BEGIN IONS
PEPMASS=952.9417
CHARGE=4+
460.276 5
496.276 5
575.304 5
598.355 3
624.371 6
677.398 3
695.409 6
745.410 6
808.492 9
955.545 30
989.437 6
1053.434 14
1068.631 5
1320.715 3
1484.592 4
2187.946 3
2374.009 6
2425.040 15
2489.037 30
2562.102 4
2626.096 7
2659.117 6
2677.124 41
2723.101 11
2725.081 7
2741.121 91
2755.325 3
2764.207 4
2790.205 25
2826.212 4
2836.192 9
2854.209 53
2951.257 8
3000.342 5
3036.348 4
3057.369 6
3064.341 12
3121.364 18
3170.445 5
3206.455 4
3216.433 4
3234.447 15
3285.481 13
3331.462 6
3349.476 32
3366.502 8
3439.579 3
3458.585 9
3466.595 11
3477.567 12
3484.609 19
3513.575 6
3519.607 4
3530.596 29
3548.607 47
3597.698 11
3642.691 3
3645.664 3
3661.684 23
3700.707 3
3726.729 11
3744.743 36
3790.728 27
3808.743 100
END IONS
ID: GRC[Carbamidomethyl]GGRM[Oxidation]FDC[Carbamidomethyl]RDVAFTVGEGEDHDIPIGIDKALE
Assignment confidence: 0.90
Other possibilities: -
Modified residues: carbamidomethylation on C3, oxidation on M7 and carbamidomethylation on C10
Chemical formula: C159H250N48O55S3
Matched intensity: 82%
Bond coverage: 16 of 33
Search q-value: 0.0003
Protein match: Peptidyl-prolyl cis-trans isomerase FKBP5 (FKBP5, Q13451)
Organism: Homo sapiens
Stretches of unproven order: G1-D9, C10-D12, V13-E19, G20-E21
Matched peaks: {"y(4)": 460.276, "internal-PIGID": 496.276, "y(5)": 575.304, "internal-PIGIDK": 624.371, "y(7)": 745.410, "y(9)": 955.545, "b(9)-64": 989.437, "b(9)": 1053.434, "y(10)": 1068.631, "y(12)": 1320.715, "b(12)": 1484.592, "b(19)": 2187.946, "b(21)": 2374.009, "b(22)-64": 2425.040, "b(22)": 2489.037, "b(23)-64": 2562.102, "b(23)": 2626.096, "b(24)-64": 2677.124, "b(24)-18": 2723.101, "b(24)": 2741.121, "b(25)-64": 2790.205, "a(25)": 2826.212, "b(25)-18": 2836.192, "b(25)": 2854.209, "b(26)": 2951.257, "b(27)-64": 3000.342, "a(27)": 3036.348, "b(28)-64": 3057.369, "b(27)": 3064.341, "b(28)": 3121.364, "b(29)-64": 3170.445, "a(29)": 3206.455, "b(29)-18": 3216.433, "b(29)": 3234.447, "b(30)-64": 3285.481, "b(30)-18": 3331.462, "b(30)": 3349.476, "b(31)": 3477.567, "b(32)-64": 3484.609, "b(32)-18": 3530.596, "b(32)": 3548.607, "b(33)-64": 3597.698, "b(33)": 3661.684, "p": 3808.743}

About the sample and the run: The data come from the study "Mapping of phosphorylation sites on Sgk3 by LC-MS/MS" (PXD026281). This one is from Homo sapiens. Affinity- and ion-exchange-purified Sgk3 was reduced, alkylated with iodoacetamide, digested with GluC in urea/ammonium bicarbonate, and desalted on C18 stagetips. Nano-LC on a C18 column with a 60 min gradient, then data-dependent HCD on a Q Exactive HF or HF-X. Recorded for this sample: strain: HEK 293T cells (expression host); material: purified recombinant Sgk3 protein; extract: GluC digest. Enzyme used for proteolysis: Glu-C. Fragment m/z values are singly charged equivalents where a charge could be assigned, and as recorded otherwise.